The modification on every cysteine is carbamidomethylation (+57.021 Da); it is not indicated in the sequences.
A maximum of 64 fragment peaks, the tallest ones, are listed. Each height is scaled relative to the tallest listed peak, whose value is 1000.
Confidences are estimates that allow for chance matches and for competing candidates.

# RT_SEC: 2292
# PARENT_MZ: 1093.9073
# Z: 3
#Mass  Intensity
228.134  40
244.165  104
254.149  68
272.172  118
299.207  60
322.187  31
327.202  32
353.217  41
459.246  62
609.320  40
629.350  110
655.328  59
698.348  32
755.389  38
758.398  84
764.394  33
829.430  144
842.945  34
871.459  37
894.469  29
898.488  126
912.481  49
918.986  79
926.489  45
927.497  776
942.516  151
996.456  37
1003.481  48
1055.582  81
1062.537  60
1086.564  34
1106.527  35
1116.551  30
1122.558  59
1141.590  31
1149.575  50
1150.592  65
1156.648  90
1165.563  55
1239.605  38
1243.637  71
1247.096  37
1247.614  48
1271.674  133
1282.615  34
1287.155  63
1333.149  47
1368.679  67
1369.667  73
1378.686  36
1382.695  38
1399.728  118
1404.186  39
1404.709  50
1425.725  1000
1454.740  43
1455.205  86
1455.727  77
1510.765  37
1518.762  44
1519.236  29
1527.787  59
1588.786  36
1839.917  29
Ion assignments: 228.134 [IGG internal], 322.187 [y2], 327.202 [IGGV internal], 459.246 [y3], 629.350 [y5], 755.389 [y13-H2O²⁺], 758.398 [y6], 764.394 [y13²⁺], 829.430 [y7], 918.986 [y17-NH3²⁺], 927.497 [y17²⁺], 942.516 [y8], 1062.537 [b19²⁺], 1156.648 [y10], 1271.674 [y11], 1382.695 [y12-NH3], 1399.728 [y12], 1510.765 [y13-NH3], 1527.787 [y13]
Assignment: (+42.01)-VEGGHRAIFFNRIGGVQQDTILAEGLHFR, 0.90
Mods: acetylation on the N-terminus; Chemical formula: C147H227N45O41; Calculated mass: 3278.7061 Da; Error: -1.8 ppm; Share of listed intensity explained: 39%; Taxon: Homo sapiens

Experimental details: Species: Homo sapiens. Conditions of this sample: run type: fraction series; strain: MHCC97H; material: cells; health: hepatocellular carcinoma; method: Q Exactive, data-dependent LC-MS/MS; fraction: fraction 9. Ions fragmented via HCD.